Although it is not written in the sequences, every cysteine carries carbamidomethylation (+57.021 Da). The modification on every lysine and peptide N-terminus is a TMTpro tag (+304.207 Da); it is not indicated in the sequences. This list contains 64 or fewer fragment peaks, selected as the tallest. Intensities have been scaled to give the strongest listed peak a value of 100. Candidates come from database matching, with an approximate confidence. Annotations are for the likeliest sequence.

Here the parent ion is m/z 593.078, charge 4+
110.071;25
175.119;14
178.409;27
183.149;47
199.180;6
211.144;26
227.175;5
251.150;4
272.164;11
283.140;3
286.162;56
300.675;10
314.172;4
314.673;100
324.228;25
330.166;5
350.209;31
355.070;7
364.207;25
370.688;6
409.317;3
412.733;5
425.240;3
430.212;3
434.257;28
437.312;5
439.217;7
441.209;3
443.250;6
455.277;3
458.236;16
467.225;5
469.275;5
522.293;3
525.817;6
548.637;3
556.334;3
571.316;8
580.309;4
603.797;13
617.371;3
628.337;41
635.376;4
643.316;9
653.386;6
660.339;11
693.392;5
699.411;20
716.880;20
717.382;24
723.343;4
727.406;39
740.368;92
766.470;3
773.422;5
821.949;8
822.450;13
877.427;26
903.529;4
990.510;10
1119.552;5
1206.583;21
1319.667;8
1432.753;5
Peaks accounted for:
110.071 imm(H)
175.119 y1
183.149 internal PI-28
199.180 internal IL-28
211.144 internal PI
227.175 internal IL
251.150 internal IH
283.140 internal PGQ
286.162 b2^2
314.673 b3^2
324.228 internal PIL
330.166 internal ISE
364.207 b4^2
370.688 y7^2
412.733 b5^2
430.212 y8-18^2
434.257 b1
437.312 internal PILI
439.217 y8^2
441.209 y4-17
443.250 internal LISE
458.236 y4
467.225 internal SEIH
469.275 b6^2
525.817 b7^2
571.316 b2
603.797 y11^2
628.337 b3
643.316 y6
653.386 internal PILISE
660.339 y12^2
699.411 a4
716.880 y13^2
717.382 y13^2 M+1
723.343 y7-17
727.406 b4
740.368 y7
773.422 y14^2
821.949 y15^2
822.450 y15^2 M+1
877.427 y8
990.510 y9
1119.552 y10
1206.583 y11
1319.667 y12
1432.753 y13
Leading candidate: EHGVPILISEIHPGQPADR
Match confidence: very strong, 99%
PTMs: only the fixed ones
Chemical formula: C99[13C]7H170N28[15N]2O31
Share of listed intensity explained: 86%
Backbone bonds with an ion: 15 of 18
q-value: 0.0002
From protein: Golgi-associated PDZ and coiled-coil motif-containing protein (GOPC, Q9HD26)
Residues the ladder does not order: G14-Q15, P16-D18

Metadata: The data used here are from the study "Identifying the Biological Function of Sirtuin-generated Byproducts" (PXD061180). The origin of the sample is Homo sapiens. Experimental condition: strain: HCT116; material: cell lysate; extract: soluble fraction after 48-58 °C heat gradient; multiplexed treatments: water control, O-acetyl-ADP-ribose, ADP-ribose, nicotinamide, NAD, AMP (1 mM each). Protein digestion was performed with trypsin. Precursors were fragmented using HCD; instrument: Orbitrap Fusion Lumos.